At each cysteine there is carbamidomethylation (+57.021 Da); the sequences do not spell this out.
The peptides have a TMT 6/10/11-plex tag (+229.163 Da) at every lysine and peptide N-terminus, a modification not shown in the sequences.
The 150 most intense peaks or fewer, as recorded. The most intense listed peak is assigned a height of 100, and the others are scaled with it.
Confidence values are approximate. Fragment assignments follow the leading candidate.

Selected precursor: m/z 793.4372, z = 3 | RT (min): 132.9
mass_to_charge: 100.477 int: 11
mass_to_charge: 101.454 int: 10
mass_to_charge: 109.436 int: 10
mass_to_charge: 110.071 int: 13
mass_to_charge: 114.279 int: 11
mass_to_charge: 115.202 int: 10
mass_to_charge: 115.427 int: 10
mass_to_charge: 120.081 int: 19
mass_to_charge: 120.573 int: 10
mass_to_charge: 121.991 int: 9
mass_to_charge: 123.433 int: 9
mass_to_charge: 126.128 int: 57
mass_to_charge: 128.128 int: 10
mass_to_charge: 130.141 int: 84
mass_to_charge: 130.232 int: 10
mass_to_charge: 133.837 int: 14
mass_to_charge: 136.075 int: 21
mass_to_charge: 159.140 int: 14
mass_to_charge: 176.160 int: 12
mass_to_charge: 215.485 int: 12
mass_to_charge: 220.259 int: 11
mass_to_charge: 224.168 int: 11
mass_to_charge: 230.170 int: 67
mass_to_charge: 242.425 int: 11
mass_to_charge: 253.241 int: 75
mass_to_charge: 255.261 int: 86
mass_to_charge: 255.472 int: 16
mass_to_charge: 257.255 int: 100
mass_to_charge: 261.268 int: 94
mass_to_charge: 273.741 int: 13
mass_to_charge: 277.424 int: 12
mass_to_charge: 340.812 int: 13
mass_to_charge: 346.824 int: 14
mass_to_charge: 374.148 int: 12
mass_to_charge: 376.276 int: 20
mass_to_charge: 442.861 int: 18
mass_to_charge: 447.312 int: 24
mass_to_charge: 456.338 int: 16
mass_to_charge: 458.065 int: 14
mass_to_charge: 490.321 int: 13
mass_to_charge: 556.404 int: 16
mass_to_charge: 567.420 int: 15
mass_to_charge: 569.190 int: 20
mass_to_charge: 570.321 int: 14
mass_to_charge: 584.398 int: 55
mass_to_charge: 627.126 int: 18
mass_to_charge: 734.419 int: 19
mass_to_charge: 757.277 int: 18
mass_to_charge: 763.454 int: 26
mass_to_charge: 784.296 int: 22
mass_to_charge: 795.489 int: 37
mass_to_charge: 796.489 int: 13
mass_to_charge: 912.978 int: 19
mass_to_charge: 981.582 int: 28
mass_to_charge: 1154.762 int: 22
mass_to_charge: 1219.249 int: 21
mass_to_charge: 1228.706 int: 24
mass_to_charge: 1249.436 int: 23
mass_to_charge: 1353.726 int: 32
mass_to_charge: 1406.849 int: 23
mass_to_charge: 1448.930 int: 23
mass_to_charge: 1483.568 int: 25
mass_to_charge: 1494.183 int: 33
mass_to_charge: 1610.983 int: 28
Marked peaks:
| m/z | ion |
|---|---|
| 376.276 | y1 +K |
| 447.312 | y2 +A |
| 763.454 | y5 +NTT |
| 456.338 | b2 +IL |
| 584.398 | b3 +Q |
| 795.489 | b5 +PN |
| 981.582 | b7 +VS |
| 1353.726 | b10 +QED |
| 556.404 | a3 |
| 136.075 | Y immonium |
| 230.170 | whole tag |
| 126.128 | reporter |
| 128.128 | reporter |
| 130.141 | reporter |
| 796.489 | b5 M+1 |
Call: ILQPNVSQEDVYNTTAK
Estimated confidence: confident
Elemental formula: C99[13C]8H174N24[15N]2O34 | Theoretical neutral mass: 2377.2895 Da | Precursor error: +0.1 ppm | Bond coverage: 8 of 16 | Protein's organism: Mytilus galloprovincialis

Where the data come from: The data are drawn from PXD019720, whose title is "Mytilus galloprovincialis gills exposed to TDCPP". The sample material stems from Mytilus galloprovincialis. Proteolysis was carried out with trypsin. Instrument of acquisition: LTQ Orbitrap Elite.